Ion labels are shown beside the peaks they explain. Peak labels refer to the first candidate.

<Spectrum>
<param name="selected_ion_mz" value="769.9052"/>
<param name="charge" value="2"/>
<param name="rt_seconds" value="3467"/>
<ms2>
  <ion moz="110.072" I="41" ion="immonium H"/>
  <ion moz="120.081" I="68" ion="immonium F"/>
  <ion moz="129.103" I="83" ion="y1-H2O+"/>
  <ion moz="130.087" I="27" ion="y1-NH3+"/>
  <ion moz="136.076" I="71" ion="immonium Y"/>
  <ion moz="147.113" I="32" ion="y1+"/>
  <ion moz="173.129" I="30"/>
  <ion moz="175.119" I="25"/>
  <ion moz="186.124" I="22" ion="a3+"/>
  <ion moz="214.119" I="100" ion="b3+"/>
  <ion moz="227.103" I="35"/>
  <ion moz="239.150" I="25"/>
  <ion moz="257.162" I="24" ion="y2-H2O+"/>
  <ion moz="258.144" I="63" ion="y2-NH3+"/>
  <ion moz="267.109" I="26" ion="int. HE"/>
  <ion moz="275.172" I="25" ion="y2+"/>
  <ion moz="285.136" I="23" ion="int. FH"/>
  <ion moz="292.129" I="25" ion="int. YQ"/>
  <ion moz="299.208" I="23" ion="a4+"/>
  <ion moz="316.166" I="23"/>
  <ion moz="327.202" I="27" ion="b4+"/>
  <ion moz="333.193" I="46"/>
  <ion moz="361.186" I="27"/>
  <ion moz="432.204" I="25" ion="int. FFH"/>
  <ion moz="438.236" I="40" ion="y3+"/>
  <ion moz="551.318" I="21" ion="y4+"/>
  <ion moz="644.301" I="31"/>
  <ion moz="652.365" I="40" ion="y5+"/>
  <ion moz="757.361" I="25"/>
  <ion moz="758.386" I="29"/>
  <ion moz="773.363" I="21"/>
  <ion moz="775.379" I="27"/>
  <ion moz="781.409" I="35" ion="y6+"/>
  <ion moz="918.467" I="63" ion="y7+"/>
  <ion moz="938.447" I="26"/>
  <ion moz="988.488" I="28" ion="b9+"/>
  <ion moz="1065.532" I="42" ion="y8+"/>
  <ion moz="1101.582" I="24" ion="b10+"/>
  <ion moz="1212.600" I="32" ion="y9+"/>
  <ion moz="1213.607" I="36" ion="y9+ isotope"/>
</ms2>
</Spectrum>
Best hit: GGVIFFHETLYQK, 99%
Modified residues: none; Elemental formula: C74H107N17O19; Cleavages seen: 10 of 12; Source protein: Fructose-bisphosphate aldolase C (ALDOC, P09972); Protein positions: 75-87; Order not shown by the fragments: G1-V3

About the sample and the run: Sample species: Homo sapiens. For these spectra the fragmentation method was HCD.